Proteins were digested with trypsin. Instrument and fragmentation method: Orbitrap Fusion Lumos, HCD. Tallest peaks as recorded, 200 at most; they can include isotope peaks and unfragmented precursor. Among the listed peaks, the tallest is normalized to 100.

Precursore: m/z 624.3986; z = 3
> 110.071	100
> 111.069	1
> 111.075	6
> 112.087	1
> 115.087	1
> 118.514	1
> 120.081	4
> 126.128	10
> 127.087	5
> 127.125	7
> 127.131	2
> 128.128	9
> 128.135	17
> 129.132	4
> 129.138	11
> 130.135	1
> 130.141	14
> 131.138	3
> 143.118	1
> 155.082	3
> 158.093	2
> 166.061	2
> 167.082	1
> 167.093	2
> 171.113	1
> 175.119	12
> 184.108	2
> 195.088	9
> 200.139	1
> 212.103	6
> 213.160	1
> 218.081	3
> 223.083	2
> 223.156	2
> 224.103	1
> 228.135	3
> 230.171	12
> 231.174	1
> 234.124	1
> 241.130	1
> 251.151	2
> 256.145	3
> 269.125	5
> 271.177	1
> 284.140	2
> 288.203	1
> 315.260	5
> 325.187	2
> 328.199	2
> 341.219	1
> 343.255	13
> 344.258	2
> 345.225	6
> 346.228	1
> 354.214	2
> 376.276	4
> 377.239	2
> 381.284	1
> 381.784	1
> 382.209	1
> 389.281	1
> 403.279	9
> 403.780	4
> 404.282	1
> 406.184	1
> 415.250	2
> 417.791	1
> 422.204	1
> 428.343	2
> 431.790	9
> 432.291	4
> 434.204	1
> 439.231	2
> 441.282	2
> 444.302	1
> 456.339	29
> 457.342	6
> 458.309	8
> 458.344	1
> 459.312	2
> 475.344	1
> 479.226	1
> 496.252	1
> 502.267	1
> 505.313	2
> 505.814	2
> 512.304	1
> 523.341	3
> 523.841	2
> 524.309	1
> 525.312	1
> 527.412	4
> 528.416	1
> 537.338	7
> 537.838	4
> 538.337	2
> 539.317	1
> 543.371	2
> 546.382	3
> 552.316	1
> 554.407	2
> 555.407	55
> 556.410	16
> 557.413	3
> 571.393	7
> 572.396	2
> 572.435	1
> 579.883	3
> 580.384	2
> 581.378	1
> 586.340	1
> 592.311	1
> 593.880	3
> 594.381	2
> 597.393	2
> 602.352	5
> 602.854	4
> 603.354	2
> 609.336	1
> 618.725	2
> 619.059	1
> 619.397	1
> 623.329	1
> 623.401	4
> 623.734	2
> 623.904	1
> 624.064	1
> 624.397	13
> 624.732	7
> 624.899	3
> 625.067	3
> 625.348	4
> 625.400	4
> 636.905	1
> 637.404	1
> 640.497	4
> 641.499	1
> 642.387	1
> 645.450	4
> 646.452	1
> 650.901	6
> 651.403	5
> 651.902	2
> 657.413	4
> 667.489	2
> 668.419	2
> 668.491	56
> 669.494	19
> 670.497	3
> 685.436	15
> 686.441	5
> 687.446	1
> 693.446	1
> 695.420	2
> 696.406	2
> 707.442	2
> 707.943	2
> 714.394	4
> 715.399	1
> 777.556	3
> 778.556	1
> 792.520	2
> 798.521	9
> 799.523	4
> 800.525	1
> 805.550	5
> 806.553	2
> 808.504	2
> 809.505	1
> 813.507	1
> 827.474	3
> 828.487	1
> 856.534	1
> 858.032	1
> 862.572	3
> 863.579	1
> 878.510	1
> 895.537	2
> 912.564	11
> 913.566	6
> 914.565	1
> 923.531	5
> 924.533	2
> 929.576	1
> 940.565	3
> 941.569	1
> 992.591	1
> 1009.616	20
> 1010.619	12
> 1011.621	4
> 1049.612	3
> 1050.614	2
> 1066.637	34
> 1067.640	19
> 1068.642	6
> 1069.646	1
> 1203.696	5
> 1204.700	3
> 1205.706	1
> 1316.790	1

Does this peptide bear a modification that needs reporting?
Yes, namely a TMT 6/10/11-plex tag on the N-terminus.

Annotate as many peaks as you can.
H immonium = 110.07 | H immonium 13C = 111.08 | R-17 immonium = 112.09 | reporter = 126.13 | int GP-28 = 127.09 | reporter = 127.13 | reporter = 127.13 | reporter = 128.13 | reporter = 128.14 | reporter = 129.13 | reporter = 129.14 | reporter = 130.14 | reporter = 130.14 | reporter = 131.14 | int LG-28 = 143.12 | int GP = 155.08 | y1-17 = 158.09 | int HG-28 = 167.09 | int LG = 171.11 | y1 = 175.12 | int PN-28 = 184.11 | int HG = 195.09 | int NL-28 = 200.14 | int PN = 212.10 | int LV = 213.16 | int LH-28 = 223.16 | int NL = 228.14 | whole tag = 230.17 | whole tag 13C = 231.17 | int LH = 251.15 | int GPN = 269.13 | y2-17 = 271.18 | y2 = 288.20 | a1 = 315.26 | int PNL = 325.19 | y3-17 = 328.20 | int LNL = 341.22 | b1 = 343.26 | b1 13C = 344.26 | y3 = 345.23 | y3 13C = 346.23 | int GPNL = 382.21 | b5(2+) = 403.28 | b5(2+) 13C = 403.78 | b5(2+) 13C2 = 404.28 | int HGPN = 406.18 | a2 = 428.34 | b6(2+) = 431.79 | b6(2+) 13C = 432.29 | int PNLN = 439.23 | y4-17 = 441.28 | b2 = 456.34 | b2 13C = 457.34 | y4 = 458.31 | b2 13C2 = 458.34 | y4 13C = 459.31 | y9(2+) = 505.31 | y9(2+) 13C = 505.81 | a3 = 527.41 | a3 13C = 528.42 | b8(2+) = 537.34 | b8(2+) 13C = 537.84 | b8(2+) 13C2 = 538.34 | int PNLNL = 552.32 | b3 = 555.41 | b3 13C = 556.41 | b3 13C2 = 557.41 | y5 = 571.39 | y5 13C = 572.40 | b9(2+) = 593.88 | b9(2+) 13C = 594.38 | y11(2+) = 602.35 | y11(2+) 13C = 602.85 | y11(2+) 13C2 = 603.35 | parent-17(3+) = 618.73 | parent-17(3+) 13C = 619.06 | parent-17(3+) 13C2 = 619.40 | parent(3+) = 624.40 | parent(3+) 13C = 624.73 | parent(3+) 13C2 = 625.07 | parent(3+) 13C3 = 625.40 | a4 = 640.50 | a4 13C = 641.50 | b10-17(2+) = 642.39 | b10(2+) = 650.90 | b10(2+) 13C = 651.40 | b10(2+) 13C2 = 651.90 | b4 = 668.49 | b4 13C = 669.49 | b4 13C2 = 670.50 | y6 = 685.44 | y6 13C = 686.44 | y6 13C2 = 687.45 | b11(2+) = 707.44 | b11(2+) 13C = 707.94 | a5 = 777.56 | a5 13C = 778.56 | y7 = 798.52 | y7 13C = 799.52 | y7 13C2 = 800.53 | b5 = 805.55 | b5 13C = 806.55 | b6 = 862.57 | b6 13C = 863.58 | y8-17 = 895.54 | y8 = 912.56 | y8 13C = 913.57 | y8 13C2 = 914.57 | y9-17 = 992.59 | y9 = 1009.62 | y9 13C = 1010.62 | y9 13C2 = 1011.62 | y10-17 = 1049.61 | y10-17 13C = 1050.61 | y10 = 1066.64 | y10 13C = 1067.64 | y10 13C2 = 1068.64 | y10 13C3 = 1069.65 | y11 = 1203.70 | y11 13C = 1204.70 | y11 13C2 = 1205.71 | y12 = 1316.79

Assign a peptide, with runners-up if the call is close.
(+229.16)-ILVLHGPNLNLLGLR 99%
Probably co-isolated: (+229.16)-DLAGQIIHFVAVK(+229.16), charge 3, m/z 623.72; its peaks: y1 = 376.28 | y2 = 475.34 | y3 = 546.38 | b4 = 586.34 | y4 = 645.45 | b5 = 714.39 | y5 = 792.52 | b6 = 827.47 | y6 = 929.58 | b7 = 940.57